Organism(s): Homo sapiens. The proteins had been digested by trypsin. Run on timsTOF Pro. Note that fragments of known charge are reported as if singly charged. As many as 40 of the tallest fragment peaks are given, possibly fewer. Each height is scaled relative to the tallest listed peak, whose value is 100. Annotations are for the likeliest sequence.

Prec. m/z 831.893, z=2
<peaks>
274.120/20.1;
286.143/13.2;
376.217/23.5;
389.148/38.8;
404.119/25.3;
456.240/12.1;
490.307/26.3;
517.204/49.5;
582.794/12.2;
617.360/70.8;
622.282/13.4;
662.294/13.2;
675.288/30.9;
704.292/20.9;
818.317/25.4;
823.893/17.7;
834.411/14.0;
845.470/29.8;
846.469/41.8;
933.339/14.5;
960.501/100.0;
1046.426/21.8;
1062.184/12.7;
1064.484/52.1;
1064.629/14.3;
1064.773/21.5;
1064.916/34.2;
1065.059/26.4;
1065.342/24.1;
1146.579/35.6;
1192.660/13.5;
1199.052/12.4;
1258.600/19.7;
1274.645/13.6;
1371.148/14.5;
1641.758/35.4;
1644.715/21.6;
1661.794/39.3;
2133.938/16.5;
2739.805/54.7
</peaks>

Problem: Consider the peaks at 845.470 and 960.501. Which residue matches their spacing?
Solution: A gap of 115.031 fits aspartate (D), residue mass 115.027.

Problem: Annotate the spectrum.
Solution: y3+ (376.22), y6+ (617.36), y8+ (845.47), y9+ (960.50), y10+ (1146.58), y11+ (1274.65), b2+ (274.12), b3+ (389.15), b4+ (517.20), b6+ (818.32), b7+ (933.34), b8+ (1046.43), C[Carbamidomethyl]DQ internal (404.12)

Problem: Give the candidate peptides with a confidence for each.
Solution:
#1 IC[Carbamidomethyl]DQWDN[Deamidated]LGALTQK	99%

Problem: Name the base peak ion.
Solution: At m/z 960.501 the ion is y9+, which denotes the last 9 residues (DNLGALTQK), charge 1+.

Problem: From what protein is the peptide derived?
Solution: Alpha-actinin-1 (ACTN1, P12814), residues 479 to 492.

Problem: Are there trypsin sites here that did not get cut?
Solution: Zero missed sites.